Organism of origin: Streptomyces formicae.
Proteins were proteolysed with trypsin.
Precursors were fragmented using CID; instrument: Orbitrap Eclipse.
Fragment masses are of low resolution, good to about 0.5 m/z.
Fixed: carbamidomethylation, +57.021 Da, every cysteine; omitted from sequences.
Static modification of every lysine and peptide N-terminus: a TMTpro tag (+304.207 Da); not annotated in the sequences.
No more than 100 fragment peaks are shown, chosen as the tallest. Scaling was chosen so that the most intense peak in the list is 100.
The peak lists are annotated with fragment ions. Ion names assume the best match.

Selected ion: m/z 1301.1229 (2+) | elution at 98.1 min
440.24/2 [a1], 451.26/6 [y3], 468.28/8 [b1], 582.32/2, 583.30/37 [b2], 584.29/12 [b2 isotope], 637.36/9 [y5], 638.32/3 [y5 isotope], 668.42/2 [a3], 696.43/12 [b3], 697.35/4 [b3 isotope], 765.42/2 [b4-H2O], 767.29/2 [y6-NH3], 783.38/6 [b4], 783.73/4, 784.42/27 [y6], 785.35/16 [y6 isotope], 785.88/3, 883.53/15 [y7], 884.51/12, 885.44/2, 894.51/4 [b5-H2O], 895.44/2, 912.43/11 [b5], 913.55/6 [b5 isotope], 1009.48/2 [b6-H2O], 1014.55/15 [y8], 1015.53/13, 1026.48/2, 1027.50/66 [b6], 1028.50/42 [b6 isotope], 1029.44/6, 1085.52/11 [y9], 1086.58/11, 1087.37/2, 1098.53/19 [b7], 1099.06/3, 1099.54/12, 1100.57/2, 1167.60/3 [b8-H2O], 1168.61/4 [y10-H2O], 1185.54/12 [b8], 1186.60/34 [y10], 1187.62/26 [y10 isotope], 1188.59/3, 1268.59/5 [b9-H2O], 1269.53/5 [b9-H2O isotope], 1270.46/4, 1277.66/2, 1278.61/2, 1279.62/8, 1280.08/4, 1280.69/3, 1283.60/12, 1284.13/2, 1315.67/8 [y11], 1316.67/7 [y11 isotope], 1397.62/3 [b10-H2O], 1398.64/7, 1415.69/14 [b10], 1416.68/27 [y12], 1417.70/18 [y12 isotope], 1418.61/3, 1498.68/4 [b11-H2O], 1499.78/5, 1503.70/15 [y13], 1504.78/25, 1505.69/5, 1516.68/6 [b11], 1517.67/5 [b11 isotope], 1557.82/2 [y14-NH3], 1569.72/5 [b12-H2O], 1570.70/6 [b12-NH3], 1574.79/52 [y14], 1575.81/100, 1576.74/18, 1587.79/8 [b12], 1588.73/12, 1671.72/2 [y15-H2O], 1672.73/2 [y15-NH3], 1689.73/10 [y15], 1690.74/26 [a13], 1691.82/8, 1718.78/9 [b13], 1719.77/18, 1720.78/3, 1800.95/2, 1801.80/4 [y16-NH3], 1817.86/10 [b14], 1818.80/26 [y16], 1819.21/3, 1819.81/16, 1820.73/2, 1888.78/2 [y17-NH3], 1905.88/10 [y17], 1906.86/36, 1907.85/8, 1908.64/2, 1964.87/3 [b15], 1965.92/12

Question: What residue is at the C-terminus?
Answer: That is arginine (R).

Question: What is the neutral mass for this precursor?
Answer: 2600.231 Da, from (m/z − 1.00728) × 2.

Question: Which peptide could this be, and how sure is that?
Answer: YDLSEDASTETAMVFGELYR
Estimated confidence: high
Next best: none close

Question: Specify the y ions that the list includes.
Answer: y3, y5, y6, y7, y8, y9, y10, y11, y12, y13, y14, y15, y16 and y17.

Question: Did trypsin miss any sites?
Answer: No missed sites.